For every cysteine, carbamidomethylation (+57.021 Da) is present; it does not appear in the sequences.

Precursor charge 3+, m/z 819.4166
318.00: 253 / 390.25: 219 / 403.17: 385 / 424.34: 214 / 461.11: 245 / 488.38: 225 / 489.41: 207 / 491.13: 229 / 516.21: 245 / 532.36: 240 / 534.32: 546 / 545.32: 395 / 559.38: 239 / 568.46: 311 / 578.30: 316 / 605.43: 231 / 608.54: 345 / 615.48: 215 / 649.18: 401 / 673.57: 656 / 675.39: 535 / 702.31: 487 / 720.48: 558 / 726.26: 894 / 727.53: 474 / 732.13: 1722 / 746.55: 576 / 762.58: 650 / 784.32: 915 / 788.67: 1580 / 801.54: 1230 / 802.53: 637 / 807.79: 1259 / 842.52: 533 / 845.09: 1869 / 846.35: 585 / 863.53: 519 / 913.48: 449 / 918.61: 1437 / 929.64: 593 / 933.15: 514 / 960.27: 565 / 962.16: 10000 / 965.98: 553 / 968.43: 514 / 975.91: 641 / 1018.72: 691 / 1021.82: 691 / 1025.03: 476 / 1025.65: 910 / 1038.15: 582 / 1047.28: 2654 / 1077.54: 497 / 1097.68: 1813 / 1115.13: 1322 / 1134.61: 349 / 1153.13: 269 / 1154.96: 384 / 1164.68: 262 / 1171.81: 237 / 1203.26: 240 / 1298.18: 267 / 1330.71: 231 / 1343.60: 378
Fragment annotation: 403.17 [b4-H2O]; 516.21 [b5-H2O]; 534.32 [b5]; 726.26 [y19-H2O+++ or b13-H2O++]; 788.67 [y13++]; 801.54 [y6]; 802.53 [y6 13C]; 845.09 [y14++]; 863.53 [b8-H2O]; 918.61 [y15++]; 962.16 [y16++]; 1018.72 [y17++]; 1047.28 [y18++]; 1097.68 [y19++]; 1134.61 [y9]
Top candidate: DFTGISFLNLVDFDALYGHRR
How sure: probable
Not ruled out: none
Mods: none; Molecular formula: C113H166N30O32; Calculated monoisotopic mass: 2455.2284 Da; Precursor error: -0.2 ppm; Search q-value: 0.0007; Source protein: Phosphopentomutase (deoB, A6QDC3); Protein's organism: Staphylococcus aureus; Residues whose order the peaks leave open: D1-F2, N9-D12, F13-A15, L16-R21

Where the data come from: Biological source: Staphylococcus aureus subsp. aureus str. Newman. Recorded for this sample: strain: Newman; material: cells; medium: chemically defined medium without methionine; treatment: methionine addition after methionine deprivation; dose: 10 mM methionine. Digested with trypsin. Expect fragment mass errors of up to 0.5 m/z.